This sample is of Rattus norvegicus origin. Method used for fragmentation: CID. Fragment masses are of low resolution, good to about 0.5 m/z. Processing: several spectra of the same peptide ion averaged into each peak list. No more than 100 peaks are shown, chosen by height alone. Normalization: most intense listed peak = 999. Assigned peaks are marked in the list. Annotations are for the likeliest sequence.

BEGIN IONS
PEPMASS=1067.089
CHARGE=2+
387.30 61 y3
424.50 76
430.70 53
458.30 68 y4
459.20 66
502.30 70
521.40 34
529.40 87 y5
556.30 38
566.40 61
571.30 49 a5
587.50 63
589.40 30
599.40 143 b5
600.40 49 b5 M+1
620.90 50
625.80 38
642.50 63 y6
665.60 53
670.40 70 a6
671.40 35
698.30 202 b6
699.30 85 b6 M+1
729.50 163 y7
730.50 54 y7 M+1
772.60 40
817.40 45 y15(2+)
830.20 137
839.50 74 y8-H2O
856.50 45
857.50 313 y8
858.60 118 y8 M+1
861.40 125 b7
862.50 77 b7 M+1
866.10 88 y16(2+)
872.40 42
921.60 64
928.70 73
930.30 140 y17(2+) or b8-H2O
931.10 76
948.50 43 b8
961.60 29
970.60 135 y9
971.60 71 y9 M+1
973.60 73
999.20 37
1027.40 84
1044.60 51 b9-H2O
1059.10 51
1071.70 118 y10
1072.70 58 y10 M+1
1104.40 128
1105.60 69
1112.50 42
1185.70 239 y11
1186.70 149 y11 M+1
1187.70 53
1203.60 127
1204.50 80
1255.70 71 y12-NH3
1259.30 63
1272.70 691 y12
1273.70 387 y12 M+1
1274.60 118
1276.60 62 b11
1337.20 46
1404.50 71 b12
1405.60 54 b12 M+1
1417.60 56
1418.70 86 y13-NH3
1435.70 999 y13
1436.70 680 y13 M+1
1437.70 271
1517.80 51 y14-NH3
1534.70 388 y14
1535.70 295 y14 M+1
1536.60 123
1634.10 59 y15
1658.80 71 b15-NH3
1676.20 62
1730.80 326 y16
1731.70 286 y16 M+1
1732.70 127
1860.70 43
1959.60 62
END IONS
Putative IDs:
1. Q[Gln->pyro-Glu]YKPVVYSNTIQSLAAIVR (confident, 99%)
Mods: cyclisation to pyroglutamate on Q1 | Monoisotopic mass: 2132.1630 Da | Bond coverage: 14 of 18 | Source protein: Guanine nucleotide-binding protein G(o) subunit alpha (Gnao1, P59215) | Protein positions: 68-86 | Protein's organism: Rattus norvegicus